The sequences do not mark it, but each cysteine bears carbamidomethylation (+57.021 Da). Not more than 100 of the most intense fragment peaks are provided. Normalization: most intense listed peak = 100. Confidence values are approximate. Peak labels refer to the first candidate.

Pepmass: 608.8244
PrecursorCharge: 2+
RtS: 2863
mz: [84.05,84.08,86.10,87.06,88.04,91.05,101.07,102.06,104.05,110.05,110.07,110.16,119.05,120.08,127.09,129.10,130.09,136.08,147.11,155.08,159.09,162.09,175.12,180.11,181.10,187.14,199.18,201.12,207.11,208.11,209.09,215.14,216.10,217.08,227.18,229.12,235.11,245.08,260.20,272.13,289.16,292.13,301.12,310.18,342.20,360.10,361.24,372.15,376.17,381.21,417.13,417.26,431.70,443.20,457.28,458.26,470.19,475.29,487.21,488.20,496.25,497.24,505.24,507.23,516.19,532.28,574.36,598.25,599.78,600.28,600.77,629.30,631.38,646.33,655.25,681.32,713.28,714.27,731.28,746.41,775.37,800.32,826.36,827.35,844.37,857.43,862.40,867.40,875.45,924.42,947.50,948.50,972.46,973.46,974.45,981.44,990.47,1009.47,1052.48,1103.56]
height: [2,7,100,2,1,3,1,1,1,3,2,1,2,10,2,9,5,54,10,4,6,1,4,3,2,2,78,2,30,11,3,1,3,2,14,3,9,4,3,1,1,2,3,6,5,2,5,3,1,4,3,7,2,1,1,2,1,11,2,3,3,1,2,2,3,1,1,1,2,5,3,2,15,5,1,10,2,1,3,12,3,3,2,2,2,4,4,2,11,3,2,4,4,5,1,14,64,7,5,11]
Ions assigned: y1 at 147.11, y2 at 260.20, y3 at 361.24, y4 at 475.29, y5 at 574.36, y6 at 631.38, y7 at 746.41, y8 at 875.45, y9 at 990.47, y10 at 1103.56, b2 at 227.18, b3 at 342.20, y1-H2O at 129.10, y1-NH3 at 130.09, y4-H2O at 457.28, y4-NH3 at 458.26, y8-H2O at 857.43, y9-H2O at 972.46, a2 at 199.18, int TL-CO at 187.14, int ID-CO at 201.12, int TL at 215.14, int NT at 216.10, int ID at 229.12, int DE at 245.08, int DED at 360.10, int DEDG at 417.13, E-H2O immonium at 84.05, K-NH3 immonium at 84.08, L/I immonium at 86.10, N immonium at 87.06, D immonium at 88.04, E immonium at 102.06
Proposed peptide: IIDEDGVNTLK 0.99
Calculated mass: 1215.6347 Da
Mass error: -0.4 ppm
Matched intensity: 57%
Bond coverage: 10 of 10
From protein: Na/Pi-cotransporter II-like protein (PBR_2447, D8DVG9)
Location: 65-75
Taxon: Segatella baroniae
Precursor neutral mass: 1215.634 Da
Order taken from the database: none

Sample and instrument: Source species: Segatella baroniae B14. Conditions of this sample: strain: B14; material: cells; medium: M2-B. The protein sample was treated with trypsin for digestion. The measurements used Q Exactive HF as the mass spectrometer and HCD for fragmentation.